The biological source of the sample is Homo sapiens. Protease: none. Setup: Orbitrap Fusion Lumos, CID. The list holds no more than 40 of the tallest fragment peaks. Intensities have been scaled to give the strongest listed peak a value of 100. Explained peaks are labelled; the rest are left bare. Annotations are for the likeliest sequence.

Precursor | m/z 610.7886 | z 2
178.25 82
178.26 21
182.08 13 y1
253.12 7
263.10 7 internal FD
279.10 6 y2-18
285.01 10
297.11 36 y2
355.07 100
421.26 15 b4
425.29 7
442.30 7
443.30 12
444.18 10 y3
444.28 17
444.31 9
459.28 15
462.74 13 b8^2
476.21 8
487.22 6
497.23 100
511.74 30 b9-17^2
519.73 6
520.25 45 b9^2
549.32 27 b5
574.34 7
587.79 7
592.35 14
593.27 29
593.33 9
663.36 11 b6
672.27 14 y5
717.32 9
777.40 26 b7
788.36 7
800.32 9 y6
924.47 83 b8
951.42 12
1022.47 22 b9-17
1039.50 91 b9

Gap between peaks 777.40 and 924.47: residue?
With a residue mass of 147.07, phenylalanine (F) matches the gap of 147.07.

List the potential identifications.
HLGIQNNFDY
Chance of being right: 0.99
Next best: none

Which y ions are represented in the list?
y1, y2, y3, y5 and y6.